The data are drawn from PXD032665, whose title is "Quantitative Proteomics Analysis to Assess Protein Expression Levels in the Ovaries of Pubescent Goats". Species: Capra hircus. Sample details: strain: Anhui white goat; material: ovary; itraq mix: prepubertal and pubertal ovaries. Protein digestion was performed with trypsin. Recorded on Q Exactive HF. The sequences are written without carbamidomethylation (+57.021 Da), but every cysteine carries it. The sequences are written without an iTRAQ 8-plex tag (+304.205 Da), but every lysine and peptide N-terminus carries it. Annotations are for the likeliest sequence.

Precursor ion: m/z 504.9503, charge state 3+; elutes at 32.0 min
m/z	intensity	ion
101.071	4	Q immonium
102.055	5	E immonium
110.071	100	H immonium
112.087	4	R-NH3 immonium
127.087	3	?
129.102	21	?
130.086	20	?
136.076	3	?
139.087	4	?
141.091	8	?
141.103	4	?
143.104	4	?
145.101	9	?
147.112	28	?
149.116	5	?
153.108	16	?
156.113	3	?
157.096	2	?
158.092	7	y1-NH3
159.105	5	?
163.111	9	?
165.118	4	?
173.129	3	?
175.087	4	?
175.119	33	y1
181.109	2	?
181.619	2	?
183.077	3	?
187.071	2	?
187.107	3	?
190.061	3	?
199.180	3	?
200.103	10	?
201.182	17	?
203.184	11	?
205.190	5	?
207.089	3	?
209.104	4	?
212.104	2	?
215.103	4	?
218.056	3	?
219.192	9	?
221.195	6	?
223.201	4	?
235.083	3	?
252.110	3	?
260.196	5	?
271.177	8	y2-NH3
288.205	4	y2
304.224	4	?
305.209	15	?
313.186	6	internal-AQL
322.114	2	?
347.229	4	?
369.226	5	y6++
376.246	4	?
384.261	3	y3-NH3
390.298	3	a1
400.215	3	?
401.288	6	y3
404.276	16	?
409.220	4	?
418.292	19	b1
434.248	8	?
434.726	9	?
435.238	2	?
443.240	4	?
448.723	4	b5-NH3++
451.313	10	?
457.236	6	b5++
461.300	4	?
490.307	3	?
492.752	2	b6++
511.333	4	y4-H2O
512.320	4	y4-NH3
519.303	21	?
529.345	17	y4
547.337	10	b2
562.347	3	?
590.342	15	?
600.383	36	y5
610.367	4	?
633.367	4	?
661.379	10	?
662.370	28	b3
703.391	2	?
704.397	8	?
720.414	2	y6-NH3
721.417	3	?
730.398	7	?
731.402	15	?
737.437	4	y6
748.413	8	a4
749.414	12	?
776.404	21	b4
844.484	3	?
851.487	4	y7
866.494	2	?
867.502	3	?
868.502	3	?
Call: LEN[Deamidated]NHAQLLR (more likely than not, 75%) or LENN[Deamidated]HAQLLR (less likely, 25%)
Same sequence; the site is what is uncertain.
Measured neutral mass: 1511.829 Da